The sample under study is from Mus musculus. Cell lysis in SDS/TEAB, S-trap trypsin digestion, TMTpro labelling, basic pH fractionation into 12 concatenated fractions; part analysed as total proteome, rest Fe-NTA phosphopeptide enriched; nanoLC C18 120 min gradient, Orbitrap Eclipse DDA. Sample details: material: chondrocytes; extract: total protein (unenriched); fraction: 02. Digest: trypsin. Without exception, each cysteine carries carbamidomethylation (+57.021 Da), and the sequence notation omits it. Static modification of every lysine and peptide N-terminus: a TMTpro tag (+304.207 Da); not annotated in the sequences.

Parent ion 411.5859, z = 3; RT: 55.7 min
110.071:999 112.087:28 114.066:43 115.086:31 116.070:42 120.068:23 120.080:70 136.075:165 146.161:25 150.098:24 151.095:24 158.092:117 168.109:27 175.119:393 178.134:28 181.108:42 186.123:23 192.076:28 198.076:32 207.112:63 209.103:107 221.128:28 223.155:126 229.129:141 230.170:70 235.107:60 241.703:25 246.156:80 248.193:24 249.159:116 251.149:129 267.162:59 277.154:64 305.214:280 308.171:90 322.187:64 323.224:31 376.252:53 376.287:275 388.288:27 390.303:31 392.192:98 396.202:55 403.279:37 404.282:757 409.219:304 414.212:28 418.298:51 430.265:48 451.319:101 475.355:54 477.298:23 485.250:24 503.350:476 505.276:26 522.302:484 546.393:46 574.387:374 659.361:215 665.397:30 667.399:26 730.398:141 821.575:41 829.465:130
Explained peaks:
y1 175.119
y2 246.156
y3 409.219
y4 522.302
y5 659.361
y6 730.398
y7 829.465
b1 404.282
b2 503.350
b3 574.387
y1-NH3 158.092
y2-NH3 229.129
y3-NH3 392.192
y4-NH3 505.276
a1 376.287
a2 475.355
a3 546.393
internal-AH-CO 181.108
internal-YA-CO 207.112
internal-AH 209.103
internal-HL-CO 223.155
internal-YA 235.107
internal-LY-CO 249.159
internal-HL 251.149
internal-LY 277.154
internal-VAH 308.171
internal-AHL 322.187
internal-HLY 414.212
internal-AHLY 485.250
imm H 110.071
imm R-NH3 112.087
imm Y 136.075
intact tag 305.214
Plausible peptides: {"VVAHLYAR": "99%"}
Modifications: only the fixed ones
Molecular formula: C51[13C]7H94N14[15N]2O13
Calculated monoisotopic mass: 1231.7362 Da
Explained intensity: 85%
Backbone bonds with an ion: 7 of 7
From protein: Tudor-interacting repair regulator protein (Nudt16l1, Q8VHN8)
Position in protein: 108-115
Taxon: Mus musculus
Observed mass: 1231.736 Da
Residues whose order the peaks leave open: none